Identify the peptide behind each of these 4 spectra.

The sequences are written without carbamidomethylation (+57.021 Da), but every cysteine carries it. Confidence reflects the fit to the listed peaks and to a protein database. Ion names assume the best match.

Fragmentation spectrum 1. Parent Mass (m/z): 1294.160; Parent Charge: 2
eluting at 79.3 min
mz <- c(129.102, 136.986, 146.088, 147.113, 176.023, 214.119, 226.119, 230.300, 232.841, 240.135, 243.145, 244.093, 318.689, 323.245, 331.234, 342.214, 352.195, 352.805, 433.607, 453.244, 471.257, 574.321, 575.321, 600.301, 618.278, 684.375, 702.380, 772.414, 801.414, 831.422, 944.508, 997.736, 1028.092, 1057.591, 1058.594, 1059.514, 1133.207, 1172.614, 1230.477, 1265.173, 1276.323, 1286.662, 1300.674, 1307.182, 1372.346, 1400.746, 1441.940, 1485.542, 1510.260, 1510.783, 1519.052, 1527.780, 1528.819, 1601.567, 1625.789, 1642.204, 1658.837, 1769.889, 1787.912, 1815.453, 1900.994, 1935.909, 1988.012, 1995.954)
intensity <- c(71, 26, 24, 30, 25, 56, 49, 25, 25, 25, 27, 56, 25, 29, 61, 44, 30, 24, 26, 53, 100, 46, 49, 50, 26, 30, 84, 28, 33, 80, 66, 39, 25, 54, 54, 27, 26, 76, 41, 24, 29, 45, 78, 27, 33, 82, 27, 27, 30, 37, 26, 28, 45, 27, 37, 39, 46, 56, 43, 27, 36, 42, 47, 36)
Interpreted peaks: b(4) at 471.257, y(6) at 702.380, y(7) at 831.422, y(11) at 1300.674, y(10) at 1172.614, y(1)-H2O at 129.102, y(8) at 944.508, y(3) at 331.234, b(2) at 214.119, internal-QD at 244.093, y(15)-NH3 at 1769.889, y(9) iso1 at 1058.594, y(9) at 1057.591, b(4)-H2O at 453.244, b(5) at 600.301, y(5) iso1 at 575.321, y(5) at 574.321, y(14) at 1658.837, b(3) at 342.214, y(13)-NH3 at 1510.783, b(14)-NH3 at 1625.789, b(17)-NH3 at 1995.954, y(6)-H2O at 684.375, y(1) at 147.113, b(9) at 1059.514, internal-NK at 243.145
Interpretation: VNKEESLQMQVQDILEQNEALK with an M+1 precursor (good, 90%)
Elemental formula: C109H184N30O40S; Precursor neutral mass: 2586.305 Da (M+1 peak); Residues the ladder does not order: V1-N2, S6-Q8, Q10-V11, N18-E19, A20-L21

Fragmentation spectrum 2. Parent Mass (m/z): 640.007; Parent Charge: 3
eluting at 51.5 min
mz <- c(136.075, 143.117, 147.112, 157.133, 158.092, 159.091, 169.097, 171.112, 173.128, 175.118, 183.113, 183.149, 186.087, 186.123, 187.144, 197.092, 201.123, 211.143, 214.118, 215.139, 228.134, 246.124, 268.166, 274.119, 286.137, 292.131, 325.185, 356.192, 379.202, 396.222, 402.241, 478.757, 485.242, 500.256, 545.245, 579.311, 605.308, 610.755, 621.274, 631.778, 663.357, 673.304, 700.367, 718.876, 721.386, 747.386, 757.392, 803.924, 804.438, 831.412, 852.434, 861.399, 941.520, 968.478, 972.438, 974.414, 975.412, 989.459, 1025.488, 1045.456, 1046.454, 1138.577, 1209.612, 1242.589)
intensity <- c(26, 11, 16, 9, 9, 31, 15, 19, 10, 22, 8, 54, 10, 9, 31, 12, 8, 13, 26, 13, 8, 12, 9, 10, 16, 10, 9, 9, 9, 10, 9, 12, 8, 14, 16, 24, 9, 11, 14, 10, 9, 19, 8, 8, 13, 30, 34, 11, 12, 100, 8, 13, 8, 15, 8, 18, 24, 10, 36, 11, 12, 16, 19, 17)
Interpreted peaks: y(8) at 831.412, y(10) at 1025.488, b(16)++ at 757.392, y(16)++ at 747.386, b(2) at 214.118, y(1) at 175.118, y(12) at 1209.612, y(11) at 1138.577, y(9) at 968.478, y(6) at 621.274, b(2)-NH3 at 197.092, y(17)++ at 803.924, internal-PLGGA at 396.222, internal-GGA at 186.087, y(5)-NH3++ at 274.119, internal-PLG at 268.166, a(2) at 186.123, internal-NPL at 325.185, y(1)-NH3 at 158.092, y(12)++ at 605.308, internal-LGG at 228.134, y(15)++ at 718.876
Interpretation: VNPLGGAVALGHPLGCTGAR with an M+1 precursor (good, 90%)
Elemental formula: C82H137N27O24S; Precursor neutral mass: 1916.999 Da (M+1 peak); Residues the ladder does not order: V1-N2, G6-V8, P13-L14, G15-C16, T17-A19

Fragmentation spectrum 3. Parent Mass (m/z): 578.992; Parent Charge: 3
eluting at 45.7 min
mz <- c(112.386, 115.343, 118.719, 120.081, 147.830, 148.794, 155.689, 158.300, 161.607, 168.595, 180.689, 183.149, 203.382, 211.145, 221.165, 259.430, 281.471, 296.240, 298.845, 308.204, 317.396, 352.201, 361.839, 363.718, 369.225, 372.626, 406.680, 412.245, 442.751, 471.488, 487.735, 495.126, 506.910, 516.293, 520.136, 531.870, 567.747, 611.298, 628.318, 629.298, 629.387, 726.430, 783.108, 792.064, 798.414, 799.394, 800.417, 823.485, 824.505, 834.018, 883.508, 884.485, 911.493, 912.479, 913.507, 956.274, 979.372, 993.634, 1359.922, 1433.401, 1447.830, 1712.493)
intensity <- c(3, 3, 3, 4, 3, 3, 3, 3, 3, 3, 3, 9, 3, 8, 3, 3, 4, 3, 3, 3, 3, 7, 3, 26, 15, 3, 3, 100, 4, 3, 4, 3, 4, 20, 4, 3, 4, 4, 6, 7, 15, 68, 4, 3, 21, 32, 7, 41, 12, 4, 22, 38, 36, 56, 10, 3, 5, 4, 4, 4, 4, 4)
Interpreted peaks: y(7)++ at 412.245, y(6) at 726.430, b(8) at 912.479, y(7) at 823.485, a(8) at 884.485, b(7) at 799.394, y(6)++ at 363.718, y(4) at 516.293, y(3) at 369.225, internal-LP-CO at 183.149, internal-LP at 211.145, y(3)-NH3 at 352.201, Imm-F at 120.081
Interpretation: LRN[Deamidated]EDLGLPPLFPPR (good, 95%)
Elemental formula: C80H127N21O22; Precursor neutral mass: 1733.954 Da; Residues the ladder does not order: L1-G7, P10-L11, P13-R15

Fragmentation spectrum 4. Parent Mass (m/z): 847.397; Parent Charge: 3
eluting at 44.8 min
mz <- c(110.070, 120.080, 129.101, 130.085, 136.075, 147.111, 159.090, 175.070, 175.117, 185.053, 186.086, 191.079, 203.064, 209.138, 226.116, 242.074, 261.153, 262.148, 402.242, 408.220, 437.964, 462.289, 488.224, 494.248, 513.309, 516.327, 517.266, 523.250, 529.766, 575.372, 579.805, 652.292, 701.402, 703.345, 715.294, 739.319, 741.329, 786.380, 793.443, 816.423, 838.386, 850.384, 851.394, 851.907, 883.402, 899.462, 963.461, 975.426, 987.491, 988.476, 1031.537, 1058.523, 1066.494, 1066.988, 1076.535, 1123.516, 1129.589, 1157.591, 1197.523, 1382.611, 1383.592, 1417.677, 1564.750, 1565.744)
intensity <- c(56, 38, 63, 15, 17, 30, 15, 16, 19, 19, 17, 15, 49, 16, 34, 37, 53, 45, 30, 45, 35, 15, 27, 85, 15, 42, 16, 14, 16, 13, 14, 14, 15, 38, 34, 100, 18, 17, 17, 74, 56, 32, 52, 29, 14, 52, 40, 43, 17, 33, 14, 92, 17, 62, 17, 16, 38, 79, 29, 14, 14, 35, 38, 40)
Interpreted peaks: y(6) at 739.319, b(10) at 1058.523, b(9)++ at 494.248, b(11) at 1157.591, b(7) at 816.423, y(1)-H2O at 129.101, b(19)++ iso1 at 1066.988, y(7) at 838.386, Imm-H at 110.070, y(2) at 261.153, b(15)++ at 851.394, y(3) at 408.220, y(17)-NH3++ at 975.426, b(4) at 516.327, b(14) iso1 at 1565.744, Imm-F at 120.080, b(14) at 1564.750, b(13) at 1417.677, y(1) at 147.111, y(8)++ at 488.224, y(12)++ at 741.329, b(9) at 987.491, b(19)++ at 1066.494, internal-GQ at 186.086, b(10)++ at 529.766, b(3)++ at 209.138, y(1)-NH3 at 130.085, b(6) at 701.402, y(5) at 652.292, y(4) at 523.250, y(11) at 1382.611
Interpretation: RIFVGQDNGAVMEFHVSEDFNK with an M+1 precursor (good, 90%)
Elemental formula: C112H167N31O35S; Precursor neutral mass: 2539.169 Da (M+1 peak); Residues the ladder does not order: R1-F3, G5-Q6, N8-G9, M12-E13

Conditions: Organism: Homo sapiens. Cleavage enzyme: trypsin. Which fragmentation method? HCD.